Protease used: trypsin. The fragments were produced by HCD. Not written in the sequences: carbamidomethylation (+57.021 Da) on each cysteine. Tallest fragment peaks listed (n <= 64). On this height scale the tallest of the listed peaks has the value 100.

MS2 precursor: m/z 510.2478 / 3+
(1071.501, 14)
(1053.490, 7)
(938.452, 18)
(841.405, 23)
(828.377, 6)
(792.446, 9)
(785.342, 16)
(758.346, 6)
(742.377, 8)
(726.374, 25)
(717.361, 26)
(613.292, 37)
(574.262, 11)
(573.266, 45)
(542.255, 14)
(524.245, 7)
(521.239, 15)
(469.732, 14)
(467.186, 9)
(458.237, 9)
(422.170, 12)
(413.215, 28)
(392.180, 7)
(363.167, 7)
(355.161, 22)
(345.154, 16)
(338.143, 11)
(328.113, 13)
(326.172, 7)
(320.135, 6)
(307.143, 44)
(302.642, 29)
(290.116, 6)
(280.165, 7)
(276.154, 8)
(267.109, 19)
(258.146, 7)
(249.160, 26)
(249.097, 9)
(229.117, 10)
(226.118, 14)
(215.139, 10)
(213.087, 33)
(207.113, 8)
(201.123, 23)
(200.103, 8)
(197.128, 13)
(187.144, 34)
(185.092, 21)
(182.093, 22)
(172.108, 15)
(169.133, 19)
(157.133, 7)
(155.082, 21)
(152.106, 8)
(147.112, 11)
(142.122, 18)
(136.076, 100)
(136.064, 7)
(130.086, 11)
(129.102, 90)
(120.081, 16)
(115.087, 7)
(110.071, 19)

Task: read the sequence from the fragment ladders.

With m/z 510.2478 and charge 3+, the precursor has a neutral mass of 1527.722 Da.

In the y series, reading runs from the C-terminus and begins at water plus a proton (19.018):
y1 147.112: +128.094 = K
y2 276.154: +129.042 = E
y3 413.215: +137.061 = H
y4 542.255: +129.040 = E
y5 613.292: +71.037 = A
y6 726.374: +113.082 = L/I
y7 841.405: +115.031 = D
y8 938.452: +97.047 = P
y9 1053.490: +115.038 = D
Gap between the last y ion and the whole peptide (MH+): 475.24 = a gap of unknown composition

b series, read from the N-terminus, beginning at a proton (1.007):
b2 200.103: +199.096 = a gap that could be A + Q
b3 363.167: +163.064 = Y

Joining the ladders at b 363.167 and y 1053.490: 113.08 = L/I

Sequence with mass gaps: [gap 199.096]YLDPDLAEHEK. Leu and Ile weigh the same, so both are written L.

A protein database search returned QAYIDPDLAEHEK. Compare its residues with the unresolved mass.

199.096 Da is QA, whose residues add up to 199.096.
Peptide mass: 1527.721 Da (calculated).

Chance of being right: 99%
Labelled peaks:
110.071 immonium H
129.102 y1-H2O
130.086 y1-NH3
136.076 immonium Y
147.112 y1
172.108 a2
182.093 b2-H2O
185.092 internal DP-CO
200.103 b2
201.123 internal ID-CO
207.113 y3++
213.087 internal DP
229.117 internal ID
249.097 internal EH-H2O
258.146 y2-H2O
267.109 internal EH
276.154 y2
320.135 internal AEH-H2O
326.172 internal IDP
328.113 internal DPD
338.143 internal AEH
345.154 b3-H2O
363.167 b3
392.180 internal YID
413.215 y3
458.237 b4-H2O
467.186 internal AEHE
469.732 y8++
524.245 y4-H2O
542.255 y4
573.266 b5-H2O
574.262 b5-NH3
613.292 y5
726.374 y6
785.342 b7-H2O
841.405 y7
938.452 y8
1053.490 y9